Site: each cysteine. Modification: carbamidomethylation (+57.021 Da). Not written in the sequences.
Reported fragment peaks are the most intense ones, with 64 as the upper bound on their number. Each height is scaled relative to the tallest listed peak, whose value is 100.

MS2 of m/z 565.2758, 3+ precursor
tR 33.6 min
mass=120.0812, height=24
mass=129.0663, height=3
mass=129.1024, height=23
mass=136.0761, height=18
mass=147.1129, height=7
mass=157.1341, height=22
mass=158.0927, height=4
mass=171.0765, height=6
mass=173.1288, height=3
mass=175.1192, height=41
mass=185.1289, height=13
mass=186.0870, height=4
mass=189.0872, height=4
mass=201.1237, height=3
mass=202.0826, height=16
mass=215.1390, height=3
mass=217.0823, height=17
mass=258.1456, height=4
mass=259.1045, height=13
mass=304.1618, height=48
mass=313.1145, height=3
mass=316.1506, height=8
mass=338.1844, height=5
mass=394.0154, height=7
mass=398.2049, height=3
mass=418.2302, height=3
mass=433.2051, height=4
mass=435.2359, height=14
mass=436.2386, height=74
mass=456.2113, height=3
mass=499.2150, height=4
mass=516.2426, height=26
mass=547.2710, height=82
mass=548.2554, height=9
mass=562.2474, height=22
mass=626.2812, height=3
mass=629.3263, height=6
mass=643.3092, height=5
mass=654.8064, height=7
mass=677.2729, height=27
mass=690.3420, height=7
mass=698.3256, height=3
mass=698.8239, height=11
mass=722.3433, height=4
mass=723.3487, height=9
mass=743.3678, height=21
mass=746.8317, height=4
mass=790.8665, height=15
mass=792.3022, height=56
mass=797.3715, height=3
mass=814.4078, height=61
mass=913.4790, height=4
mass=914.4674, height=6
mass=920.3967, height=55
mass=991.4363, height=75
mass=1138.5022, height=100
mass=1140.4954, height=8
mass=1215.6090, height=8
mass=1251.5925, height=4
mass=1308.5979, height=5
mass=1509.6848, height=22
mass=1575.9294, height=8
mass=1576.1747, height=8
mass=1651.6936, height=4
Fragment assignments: imm F 120.0812 | a(2) 157.1341 | y(1)-NH3 158.0927 | y(1) 175.1192 | b(2) 185.1289 | internal-AN 186.0870 | internal-NS 202.0826 | internal-SGL 258.1456 | internal-NSG 259.1045 | y(2) 304.1618 | y(3) 433.2051 | y(4) 562.2474 | y(11)(2+) 654.8064 | y(5) 677.2729 | y(12)(2+) 698.3256 | y(13)-NH3(2+) 746.8317 | y(14)(2+) 790.8665 | y(6) 792.3022 | y(7) 920.3967 | y(8) 991.4363 | y(9) 1138.5022 | y(10) 1251.5925 | y(11) 1308.5979 | y(13) 1509.6848
Proposed peptide: IANSGLFAKDDEEER (prob. 99%)
Elemental formula: C71H112N20O28 | Mass error: +5.9 ppm | Intensity explained: 54% | Cleavages seen: 14 of 14 | Protein match: Glutamate--tRNA ligase (gltX, A0A0B7GWK5) | Peptide ends: one end was not made by the enzyme | Order taken from the database: none

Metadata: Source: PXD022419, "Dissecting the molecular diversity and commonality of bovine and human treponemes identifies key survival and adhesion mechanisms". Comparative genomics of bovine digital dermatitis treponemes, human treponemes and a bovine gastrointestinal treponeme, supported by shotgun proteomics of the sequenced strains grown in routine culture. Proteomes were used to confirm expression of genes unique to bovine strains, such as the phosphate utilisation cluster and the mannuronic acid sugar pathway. The sample: organism: Treponema phagedenis; material: cell pellet. The digest was prepared with trypsin. What were the spectra measured on? Q Exactive.